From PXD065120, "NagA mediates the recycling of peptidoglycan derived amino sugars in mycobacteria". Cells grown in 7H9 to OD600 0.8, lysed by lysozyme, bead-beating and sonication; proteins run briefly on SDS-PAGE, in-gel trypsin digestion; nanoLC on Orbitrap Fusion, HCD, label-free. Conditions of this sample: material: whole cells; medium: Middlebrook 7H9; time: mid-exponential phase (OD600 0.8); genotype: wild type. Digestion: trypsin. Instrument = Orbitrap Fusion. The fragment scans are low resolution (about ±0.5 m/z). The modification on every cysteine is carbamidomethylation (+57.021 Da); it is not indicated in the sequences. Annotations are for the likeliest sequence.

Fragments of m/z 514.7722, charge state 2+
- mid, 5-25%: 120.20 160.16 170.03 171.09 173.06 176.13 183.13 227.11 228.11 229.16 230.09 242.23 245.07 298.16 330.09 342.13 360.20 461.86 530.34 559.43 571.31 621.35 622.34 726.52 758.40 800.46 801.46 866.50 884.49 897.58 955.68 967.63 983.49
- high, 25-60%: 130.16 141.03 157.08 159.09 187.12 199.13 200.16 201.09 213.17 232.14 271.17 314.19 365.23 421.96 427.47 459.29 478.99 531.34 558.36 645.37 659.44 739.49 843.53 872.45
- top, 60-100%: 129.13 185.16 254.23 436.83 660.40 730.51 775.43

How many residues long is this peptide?
The peptide is 10 residues long.

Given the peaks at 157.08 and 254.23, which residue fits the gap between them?
The difference is 97.15, which corresponds to proline (P), residue mass 97.05.

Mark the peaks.
232.14: y2 +GR; 531.34: y5 +SVL; 660.40: y6 +E; 775.43: y7 +D; 872.45: y8 +P; 436.83: y8(2+); 157.08: b2 +GV; 254.23: b3 +P; 758.40: y7-NH3; 129.13: a2

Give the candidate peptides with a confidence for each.
GVPDESVLGR, 99%

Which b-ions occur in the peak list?
b2 and b3.

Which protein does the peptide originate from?
Acetyltransferase, GNAT family (MSMEI_0973, I7FF19), residues 75 to 84.

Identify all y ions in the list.
y2, y5, y6, y7 and y8.